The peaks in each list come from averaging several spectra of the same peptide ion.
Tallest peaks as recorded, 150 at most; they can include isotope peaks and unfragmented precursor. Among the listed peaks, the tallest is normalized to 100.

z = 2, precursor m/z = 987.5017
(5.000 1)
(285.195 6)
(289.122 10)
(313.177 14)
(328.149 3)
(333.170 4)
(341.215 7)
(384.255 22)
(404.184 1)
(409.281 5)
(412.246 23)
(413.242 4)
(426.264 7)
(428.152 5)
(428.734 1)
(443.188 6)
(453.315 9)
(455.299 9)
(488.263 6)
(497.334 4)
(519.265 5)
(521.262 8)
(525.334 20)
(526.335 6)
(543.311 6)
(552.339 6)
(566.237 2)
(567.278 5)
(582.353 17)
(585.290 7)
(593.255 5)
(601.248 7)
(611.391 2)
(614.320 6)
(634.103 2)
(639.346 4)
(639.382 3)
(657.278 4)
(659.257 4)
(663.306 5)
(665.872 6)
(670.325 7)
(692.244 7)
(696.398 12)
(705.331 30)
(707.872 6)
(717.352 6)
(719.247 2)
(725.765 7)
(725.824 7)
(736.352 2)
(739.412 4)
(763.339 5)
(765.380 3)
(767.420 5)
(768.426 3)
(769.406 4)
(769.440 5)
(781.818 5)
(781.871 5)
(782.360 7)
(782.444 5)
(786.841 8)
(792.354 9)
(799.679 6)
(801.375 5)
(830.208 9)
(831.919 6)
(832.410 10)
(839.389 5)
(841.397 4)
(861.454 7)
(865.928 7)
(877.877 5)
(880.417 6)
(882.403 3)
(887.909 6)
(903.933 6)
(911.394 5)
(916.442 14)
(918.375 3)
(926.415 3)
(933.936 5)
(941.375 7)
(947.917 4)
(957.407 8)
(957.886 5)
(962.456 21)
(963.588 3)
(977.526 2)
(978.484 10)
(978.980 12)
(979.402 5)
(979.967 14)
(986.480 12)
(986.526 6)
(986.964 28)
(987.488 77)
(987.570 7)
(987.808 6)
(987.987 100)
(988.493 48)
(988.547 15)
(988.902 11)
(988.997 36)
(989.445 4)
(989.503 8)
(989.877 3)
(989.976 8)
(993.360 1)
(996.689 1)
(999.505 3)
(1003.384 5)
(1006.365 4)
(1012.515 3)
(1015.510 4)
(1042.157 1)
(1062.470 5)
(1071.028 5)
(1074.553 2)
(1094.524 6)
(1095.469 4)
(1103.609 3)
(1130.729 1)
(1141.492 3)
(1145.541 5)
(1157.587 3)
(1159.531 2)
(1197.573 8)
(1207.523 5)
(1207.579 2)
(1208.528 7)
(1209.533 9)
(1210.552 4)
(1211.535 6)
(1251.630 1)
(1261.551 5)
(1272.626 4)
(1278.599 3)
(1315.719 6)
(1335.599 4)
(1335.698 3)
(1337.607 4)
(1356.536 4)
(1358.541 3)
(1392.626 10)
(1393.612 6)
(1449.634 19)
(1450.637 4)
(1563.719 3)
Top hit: AAGLVLGGGANMGSLGETSSPK - very strong
Elemental formula: C82H140N24O30S
Calculated monoisotopic mass: 1972.9888 Da
Share of listed intensity explained: 50%
Order taken from the database: N11-M12, G13-L15, G16-E17, T18-K22
Peak assignments: 519.265: y5+, 705.331: y7+, 962.456: y10+, 1207.523: y12+, 1278.599: y13+, 1335.599: y14+, 1392.626: y15+, 1449.634: y16+, 781.871: y17++, 887.909: y19++, 916.442: y20++, 313.177: b4+, 412.246: b5+, 525.334: b6+, 582.353: b7+, 639.382: b8+, 696.398: b9+, 767.420: b10+, 1012.515: b12+, 801.375: y8-NH3+, 1261.551: y13-NH3+, 1251.630: b15-H2O+, 384.255: a5+, 497.334: a6+, 978.484: precursor-H2O++, 987.488: precursor++, 341.215: internal AGLV, 526.335: b6+ 13C, 768.426: b10+ 13C, 782.360: y17++ 13C, 978.980: precursor-H2O++ 13C, 987.987: precursor++ 13C, 988.493: precursor++ 13C2, 988.997: precursor++ 13C3, 1208.528: y12+ 13C, 1209.533: y12+ 13C2, 1210.552: y12+ 13C3, 1393.612: y15+ 13C, 1450.637: y16+ 13C

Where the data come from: Sample from Zea mays. The fragmentation method was CID.